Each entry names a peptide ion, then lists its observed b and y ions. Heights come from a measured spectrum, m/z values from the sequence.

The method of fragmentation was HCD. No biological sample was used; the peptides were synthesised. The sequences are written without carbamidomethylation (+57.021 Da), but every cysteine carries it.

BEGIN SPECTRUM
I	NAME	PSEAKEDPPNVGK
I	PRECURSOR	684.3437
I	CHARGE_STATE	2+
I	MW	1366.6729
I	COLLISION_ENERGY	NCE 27
M/Z	I(rel)	ion
204.134	88	y_2
314.135	59	b_3
385.172	88	b_4
513.267	59	b_5
582.780	29	b_11^2
592.301	29	y_11^2
611.351	999	y_6
635.817	88	y_12^2
642.309	29	b_6
726.378	29	y_7
757.336	793	b_7
855.421	88	y_8
983.516	59	y_9
1054.553	59	y_10
1164.553	59	b_11
END SPECTRUM

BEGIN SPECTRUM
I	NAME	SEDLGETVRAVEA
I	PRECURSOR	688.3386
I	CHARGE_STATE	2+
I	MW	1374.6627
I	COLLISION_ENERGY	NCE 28
M/Z	I(rel)	ion
217.082	360	b_2
219.098	120	y_2
318.166	30	y_3
332.109	999	b_3
445.193	130	b_4
494.241	100	b_9^2
502.214	80	b_5
529.759	190	b_10^2
545.304	160	y_5
579.293	40	b_11^2
631.257	50	b_6
643.815	40	b_12^2
644.373	140	y_6
732.305	30	b_7
745.420	300	y_7
874.463	190	y_8
931.484	899	y_9
987.474	60	b_9
1044.568	170	y_10
1058.511	160	b_10
1157.580	290	b_11
1159.595	230	y_11
END SPECTRUM

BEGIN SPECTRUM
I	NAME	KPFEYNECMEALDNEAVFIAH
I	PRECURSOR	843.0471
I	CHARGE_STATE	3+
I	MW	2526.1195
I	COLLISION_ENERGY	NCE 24
M/Z	I(rel)	ion
156.077	969	y_1
226.155	70	b_2
227.114	480	y_2
340.198	320	y_3
373.223	50	b_3
454.711	70	b_7^2
487.266	789	y_4
502.266	170	b_4
534.726	120	b_8^2
564.788	120	y_10^2
586.335	370	y_5
600.247	130	b_9^2
657.372	679	y_6
664.768	500	b_10^2
700.286	769	b_11^2
756.828	170	b_12^2
779.372	110	b_6
786.414	260	y_7
814.342	150	b_13^2
871.363	90	b_14^2
900.457	490	y_8
908.415	230	b_7
935.885	140	b_15^2
971.403	140	b_16^2
1015.484	999	y_9
1068.446	270	b_8
1128.568	360	y_10
1399.566	140	b_11
END SPECTRUM

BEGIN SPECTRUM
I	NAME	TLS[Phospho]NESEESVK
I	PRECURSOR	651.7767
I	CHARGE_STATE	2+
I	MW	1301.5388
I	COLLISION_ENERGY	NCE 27
M/Z	I(rel)	ion
147.113	200	y_1
215.139	500	b_2
333.213	200	y_3
382.137	60	b_3
462.256	140	y_4
591.298	110	y_5
678.330	519	y_6
807.373	250	y_7
921.416	200	y_8
1088.414	999	y_9
END SPECTRUM

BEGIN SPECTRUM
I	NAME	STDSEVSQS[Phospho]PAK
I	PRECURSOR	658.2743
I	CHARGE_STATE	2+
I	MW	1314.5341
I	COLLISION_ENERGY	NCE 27
M/Z	I(rel)	ion
147.113	60	y_1
189.087	370	b_2
304.114	210	b_3
315.203	180	y_3
391.146	140	b_4
482.201	140	y_4
520.189	240	b_5
564.234	50	y_10^2
610.260	60	y_5
619.257	130	b_6
697.292	999	y_6
706.289	40	b_7
796.360	799	y_7
925.403	190	y_8
1012.435	410	y_9
1127.462	649	y_10
END SPECTRUM

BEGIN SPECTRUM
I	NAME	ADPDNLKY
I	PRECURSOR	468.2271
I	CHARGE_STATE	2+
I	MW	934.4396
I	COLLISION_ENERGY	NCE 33
M/Z	I(rel)	ion
182.081	519	y_1
187.071	360	b_2
310.176	300	y_2
375.195	999	y_6^2
423.260	70	y_3
432.709	20	y_7^2
537.303	160	y_4
626.278	20	b_6
652.330	320	y_5
749.383	480	y_6
END SPECTRUM

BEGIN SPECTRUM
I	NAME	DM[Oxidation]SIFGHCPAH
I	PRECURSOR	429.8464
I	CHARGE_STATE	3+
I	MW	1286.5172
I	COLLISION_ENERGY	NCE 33
M/Z	I(rel)	ion
156.077	999	y_1
227.114	80	y_2
242.602	20	y_4^2
263.070	80	b_2
311.132	170	y_5^2
324.167	210	y_3
339.642	150	y_6^2
350.102	20	b_3
413.177	360	y_7^2
469.719	70	y_8^2
484.197	150	y_4
513.235	60	y_9^2
621.256	30	y_5
678.278	70	y_6
825.346	70	y_7
END SPECTRUM

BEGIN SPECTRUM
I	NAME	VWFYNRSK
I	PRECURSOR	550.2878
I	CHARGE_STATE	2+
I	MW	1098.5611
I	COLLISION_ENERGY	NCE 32
M/Z	I(rel)	ion
147.113	30	y_1
286.155	320	b_2
390.246	20	y_3
407.714	80	y_6^2
433.223	20	b_3
500.754	240	y_7^2
504.289	90	y_4
667.352	350	y_5
814.421	999	y_6
1000.500	110	y_7
END SPECTRUM

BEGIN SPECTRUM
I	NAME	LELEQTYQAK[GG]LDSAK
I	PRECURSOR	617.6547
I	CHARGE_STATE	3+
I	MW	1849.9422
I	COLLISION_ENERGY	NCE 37
M/Z	I(rel)	ion
147.113	150	y_1
218.150	100	y_2
243.134	999	b_2
305.182	330	y_3
356.218	90	b_3
420.209	330	y_4
485.261	40	b_4
533.293	450	y_5
714.367	70	b_6
775.431	380	y_6
846.468	579	y_7
974.527	330	y_8
1137.590	310	y_9
1238.638	240	y_10
1366.696	60	y_11
END SPECTRUM

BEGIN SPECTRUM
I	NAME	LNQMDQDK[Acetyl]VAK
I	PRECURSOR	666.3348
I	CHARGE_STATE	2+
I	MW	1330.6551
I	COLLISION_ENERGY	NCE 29
M/Z	I(rel)	ion
147.113	380	y_1
218.150	360	y_2
228.134	500	b_2
317.218	250	y_3
356.193	430	b_3
423.222	60	y_7^2
487.324	240	y_4
552.771	220	y_9^2
602.351	250	y_5
609.793	100	y_10^2
730.409	290	y_6
845.436	949	y_7
976.477	999	y_8
1104.535	430	y_9
END SPECTRUM

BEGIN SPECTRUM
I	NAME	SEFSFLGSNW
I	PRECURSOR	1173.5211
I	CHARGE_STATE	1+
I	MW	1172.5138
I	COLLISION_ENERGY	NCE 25
M/Z	I(rel)	ion
364.150	220	b_3
576.278	999	y_5
598.251	420	b_5
711.335	509	b_6
723.346	270	y_6
855.388	519	b_8
957.446	729	y_8
969.431	559	b_9
END SPECTRUM

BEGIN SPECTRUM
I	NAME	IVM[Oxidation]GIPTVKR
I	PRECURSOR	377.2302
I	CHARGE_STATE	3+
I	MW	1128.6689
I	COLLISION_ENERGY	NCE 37
M/Z	I(rel)	ion
175.119	290	y_1
213.160	40	b_2
252.169	10	y_4^2
300.695	160	y_5^2
303.214	70	y_2
360.195	10	b_3
402.282	100	y_3
417.217	20	b_4
503.330	170	y_4
600.383	999	y_5
713.467	30	y_6
770.488	130	y_7
END SPECTRUM

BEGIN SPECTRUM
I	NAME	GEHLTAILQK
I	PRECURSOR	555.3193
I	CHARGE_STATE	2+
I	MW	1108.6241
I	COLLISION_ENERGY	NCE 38
M/Z	I(rel)	ion
147.113	390	y_1
275.171	290	y_2
324.130	999	b_3
388.255	290	y_3
437.214	250	b_4
462.287	180	y_8^2
501.340	100	y_4
538.262	200	b_5
572.377	80	y_5
609.299	709	b_6
673.424	300	y_6
722.383	589	b_7
786.508	230	y_7
835.467	100	b_8
923.567	30	y_8
END SPECTRUM